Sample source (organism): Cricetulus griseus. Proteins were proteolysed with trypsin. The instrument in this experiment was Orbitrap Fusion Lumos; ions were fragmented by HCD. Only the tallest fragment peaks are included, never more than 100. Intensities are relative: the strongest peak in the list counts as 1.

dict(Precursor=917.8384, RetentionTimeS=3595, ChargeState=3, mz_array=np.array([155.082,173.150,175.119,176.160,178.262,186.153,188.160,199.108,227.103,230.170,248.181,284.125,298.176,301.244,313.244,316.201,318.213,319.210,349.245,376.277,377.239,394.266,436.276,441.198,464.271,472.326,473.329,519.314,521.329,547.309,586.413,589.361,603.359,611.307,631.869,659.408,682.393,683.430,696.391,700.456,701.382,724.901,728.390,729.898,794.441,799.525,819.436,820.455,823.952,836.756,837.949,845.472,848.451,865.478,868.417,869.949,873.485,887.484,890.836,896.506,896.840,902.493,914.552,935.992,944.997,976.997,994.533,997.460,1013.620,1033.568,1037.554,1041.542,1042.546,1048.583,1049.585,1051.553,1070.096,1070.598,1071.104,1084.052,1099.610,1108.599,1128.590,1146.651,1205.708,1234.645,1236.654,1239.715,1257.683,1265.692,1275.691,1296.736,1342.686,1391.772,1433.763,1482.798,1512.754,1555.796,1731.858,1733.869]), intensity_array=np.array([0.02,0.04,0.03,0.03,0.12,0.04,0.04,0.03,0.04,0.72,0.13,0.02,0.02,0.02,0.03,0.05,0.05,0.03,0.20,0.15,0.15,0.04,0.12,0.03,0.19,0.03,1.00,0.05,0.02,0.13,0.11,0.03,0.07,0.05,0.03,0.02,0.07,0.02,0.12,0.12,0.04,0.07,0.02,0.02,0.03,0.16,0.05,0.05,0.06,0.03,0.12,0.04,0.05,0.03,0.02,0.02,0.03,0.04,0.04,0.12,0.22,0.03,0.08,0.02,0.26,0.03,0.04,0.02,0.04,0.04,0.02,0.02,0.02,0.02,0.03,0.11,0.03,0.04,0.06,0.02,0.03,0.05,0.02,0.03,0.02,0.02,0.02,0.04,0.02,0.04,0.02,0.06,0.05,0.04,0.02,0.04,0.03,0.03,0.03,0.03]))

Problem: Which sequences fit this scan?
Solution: (+229.16)-FSM(+15.99)PGFK(+229.16)GEGPEVDVNLPK(+229.16) (99%)

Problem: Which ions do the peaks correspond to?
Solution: whole tag (230.170); int. EGP (284.125); a1 (349.245); y1 (376.277); b1 (377.239); a2 (436.276); int. PEVD (441.198); b2 (464.271); y2 (473.329); b3-CH4SO (547.309); y3 (586.413); b3 (611.307); int. PGFK(+229.16) (659.408); y4-NH3 (683.430); y4 (700.456); b5-CH4SO (701.382); b9 2+ (728.390); y5 (799.525); int. PGFK(+229.16)GE (845.472); b6-CH4SO (848.451); b12 2+ (869.949); precursor-CH4SO 3+ (896.506); precursor-CH4SO 3+ 13C (896.840); y6 (914.552); b14 2+ (976.997); y7 (1013.620); y16 2+ (1071.104); b7-CH4SO (1205.708); y9 (1239.715); y10 (1296.736); b9-CH4SO (1391.772); y12 (1482.798)